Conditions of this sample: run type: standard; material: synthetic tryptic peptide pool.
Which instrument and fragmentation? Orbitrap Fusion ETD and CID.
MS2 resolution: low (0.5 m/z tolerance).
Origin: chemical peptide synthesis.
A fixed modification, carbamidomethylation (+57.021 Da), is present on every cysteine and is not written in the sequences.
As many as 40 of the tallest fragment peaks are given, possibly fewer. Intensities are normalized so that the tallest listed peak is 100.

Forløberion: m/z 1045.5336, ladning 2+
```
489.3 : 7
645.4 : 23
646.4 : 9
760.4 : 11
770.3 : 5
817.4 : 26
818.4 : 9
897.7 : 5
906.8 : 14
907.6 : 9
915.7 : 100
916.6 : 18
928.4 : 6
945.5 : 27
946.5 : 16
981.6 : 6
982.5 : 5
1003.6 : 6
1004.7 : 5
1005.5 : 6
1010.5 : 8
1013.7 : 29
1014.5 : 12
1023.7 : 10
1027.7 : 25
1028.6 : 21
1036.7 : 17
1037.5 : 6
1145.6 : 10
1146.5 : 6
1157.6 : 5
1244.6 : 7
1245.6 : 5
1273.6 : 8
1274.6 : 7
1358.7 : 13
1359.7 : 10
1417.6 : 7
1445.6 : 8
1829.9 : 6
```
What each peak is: y4 at 489.3, y6 at 645.4, y7 at 760.4, y8 at 817.4, y9 at 945.5, y11 at 1157.6, y12 at 1244.6, y13 at 1358.7, y18 at 1829.9, y18++ at 915.7, b11 at 1145.6, b12 at 1273.6, b14 at 1445.6, y9-NH3 at 928.4, a14 at 1417.6, precursor-H2O++ at 1036.7, y6 isotope at 646.4, y9 isotope at 946.5, b11 isotope at 1146.5, y12 isotope at 1245.6, b12 isotope at 1274.6, y13 isotope at 1359.7
Proposed peptide: M[Oxidation]LPSTSVNSLVQGN[Deamidated]GVLNSR
Assignment confidence: 0.90
Other contenders: none close
Modifications: oxidation on M1 and deamidation on N14; Share of listed intensity explained: 63%